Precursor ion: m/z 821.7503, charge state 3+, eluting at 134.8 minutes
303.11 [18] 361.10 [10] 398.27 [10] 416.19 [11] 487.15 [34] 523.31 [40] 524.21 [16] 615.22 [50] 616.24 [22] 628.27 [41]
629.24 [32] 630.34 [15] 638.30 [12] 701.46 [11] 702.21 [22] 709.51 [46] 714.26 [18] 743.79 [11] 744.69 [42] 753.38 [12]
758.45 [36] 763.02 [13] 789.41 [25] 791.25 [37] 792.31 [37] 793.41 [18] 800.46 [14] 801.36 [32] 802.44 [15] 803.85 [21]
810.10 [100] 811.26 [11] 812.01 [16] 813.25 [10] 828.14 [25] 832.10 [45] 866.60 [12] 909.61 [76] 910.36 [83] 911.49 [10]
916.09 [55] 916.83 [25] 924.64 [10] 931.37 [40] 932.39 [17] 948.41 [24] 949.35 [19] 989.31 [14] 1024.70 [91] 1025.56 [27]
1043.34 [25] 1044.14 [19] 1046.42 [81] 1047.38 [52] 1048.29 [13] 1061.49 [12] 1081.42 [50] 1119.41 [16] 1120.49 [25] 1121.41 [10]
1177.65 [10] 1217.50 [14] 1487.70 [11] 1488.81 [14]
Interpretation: [+229.1629]-C[+57.0215]QALSAADPGSDLFSVQALQR
Confidence: 90%
Modifications: a TMT 6/10/11-plex tag on the N-terminus and carbamidomethylation on C1
Calculated mass: 2462.2427 Da
Share of listed intensity explained: 45%
Bond coverage: 11 of 20
Taxon: Homo sapiens
Measured neutral mass: 2462.229 Da
Residues the ladder does not order: C1-S5, P9-D12, Q20-R21
Annotated peaks: {"1024.70": "b(18)²⁺", "1046.42": "b(8)", "916.09": "b(16)-H2O²⁺", "1047.38": "b(8) isotope", "1081.42": "b(19)²⁺", "615.22": "y(5)", "709.51": "y(13)²⁺", "832.10": "b(14)²⁺", "931.37": "b(7)", "758.45": "b(13)²⁺", "487.15": "y(4)", "801.36": "y(7)", "789.41": "b(5)", "948.41": "y(8)", "702.21": "b(4) or b(12)²⁺", "616.24": "y(5) isotope", "303.11": "y(2)", "714.26": "y(6)", "932.39": "b(7) isotope", "989.31": "b(17)²⁺", "1061.49": "y(9)", "416.19": "y(3)"}

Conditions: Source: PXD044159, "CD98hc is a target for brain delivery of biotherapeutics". Material from Homo sapiens was analysed. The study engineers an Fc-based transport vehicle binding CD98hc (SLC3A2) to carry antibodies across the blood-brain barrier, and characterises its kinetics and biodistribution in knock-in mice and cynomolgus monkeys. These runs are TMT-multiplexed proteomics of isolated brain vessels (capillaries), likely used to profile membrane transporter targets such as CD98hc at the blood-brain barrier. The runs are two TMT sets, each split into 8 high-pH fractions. The proteins had been digested by trypsin. Spectra were acquired by CID fragmentation; the instrument was Orbitrap Fusion. Fragment m/z values are accurate only to about 0.5.